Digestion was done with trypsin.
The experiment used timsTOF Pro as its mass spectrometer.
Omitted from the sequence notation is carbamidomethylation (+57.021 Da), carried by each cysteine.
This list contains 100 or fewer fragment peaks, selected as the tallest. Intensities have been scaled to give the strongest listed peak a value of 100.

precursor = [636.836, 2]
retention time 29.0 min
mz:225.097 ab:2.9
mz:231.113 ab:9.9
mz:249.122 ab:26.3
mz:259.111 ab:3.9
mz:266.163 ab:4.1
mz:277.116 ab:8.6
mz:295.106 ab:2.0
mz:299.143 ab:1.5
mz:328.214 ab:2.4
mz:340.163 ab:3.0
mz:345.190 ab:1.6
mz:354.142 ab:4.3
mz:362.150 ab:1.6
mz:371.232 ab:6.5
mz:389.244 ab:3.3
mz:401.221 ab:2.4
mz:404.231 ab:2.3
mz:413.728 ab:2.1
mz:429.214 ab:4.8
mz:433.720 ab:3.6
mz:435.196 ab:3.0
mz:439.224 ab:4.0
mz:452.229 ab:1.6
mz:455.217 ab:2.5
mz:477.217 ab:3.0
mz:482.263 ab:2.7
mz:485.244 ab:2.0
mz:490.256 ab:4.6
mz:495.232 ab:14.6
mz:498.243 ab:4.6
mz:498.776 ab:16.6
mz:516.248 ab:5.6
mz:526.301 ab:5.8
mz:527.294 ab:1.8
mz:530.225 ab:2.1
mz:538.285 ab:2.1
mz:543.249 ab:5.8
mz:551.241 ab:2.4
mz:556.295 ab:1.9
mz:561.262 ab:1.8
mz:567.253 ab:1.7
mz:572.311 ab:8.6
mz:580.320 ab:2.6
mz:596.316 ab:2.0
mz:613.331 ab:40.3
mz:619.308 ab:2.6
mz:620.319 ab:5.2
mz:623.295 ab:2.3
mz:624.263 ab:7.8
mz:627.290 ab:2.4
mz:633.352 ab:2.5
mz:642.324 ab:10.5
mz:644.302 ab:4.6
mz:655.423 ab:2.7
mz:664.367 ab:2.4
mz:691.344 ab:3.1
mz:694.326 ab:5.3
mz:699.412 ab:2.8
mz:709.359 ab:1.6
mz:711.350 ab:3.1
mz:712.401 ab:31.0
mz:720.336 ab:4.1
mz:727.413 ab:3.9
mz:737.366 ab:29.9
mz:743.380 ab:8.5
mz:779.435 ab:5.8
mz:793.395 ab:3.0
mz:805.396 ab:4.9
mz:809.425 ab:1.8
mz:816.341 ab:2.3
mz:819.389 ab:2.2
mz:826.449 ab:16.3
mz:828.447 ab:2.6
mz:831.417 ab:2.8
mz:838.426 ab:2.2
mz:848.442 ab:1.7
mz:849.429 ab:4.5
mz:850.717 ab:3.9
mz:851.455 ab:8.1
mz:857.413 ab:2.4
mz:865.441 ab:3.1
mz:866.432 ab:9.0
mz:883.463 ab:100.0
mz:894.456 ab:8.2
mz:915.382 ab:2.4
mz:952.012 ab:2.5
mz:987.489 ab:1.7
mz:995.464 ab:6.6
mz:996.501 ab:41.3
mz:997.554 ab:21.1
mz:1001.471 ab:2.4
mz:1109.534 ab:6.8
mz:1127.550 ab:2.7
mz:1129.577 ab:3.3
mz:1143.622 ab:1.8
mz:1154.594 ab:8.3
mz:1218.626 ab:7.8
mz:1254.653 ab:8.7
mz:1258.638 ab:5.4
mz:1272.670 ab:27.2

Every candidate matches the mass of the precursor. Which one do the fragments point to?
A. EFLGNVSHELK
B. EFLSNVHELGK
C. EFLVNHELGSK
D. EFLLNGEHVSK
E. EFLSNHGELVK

A
Number of matched b and y ions: 12 for A, 5 for B, 5 for C, 5 for D and 5 for E.

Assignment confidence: 0.99
Fragment assignments: y8 (883.463), y5 (613.331), y6 (712.401), a2 (249.122), y9^2+ (498.776), y7 (826.449), b6-18 (642.324), b8-18 (866.432), b2 (277.116), y10^2+ (572.311), b10-17 (1109.534), b9-18 (995.464), y3-18 (371.232), y4 (526.301), b5-18 (543.249), b4-18 (429.214), y9-17^2+ (490.256), int. SHE (354.142), b2-18 (259.111), b8-18^2+ (433.720), y3 (389.244), y8-18 (865.441), int. SH (225.097), y7^2+ (413.728), y10 (1143.622), b5 (561.262), y7-17 (809.425)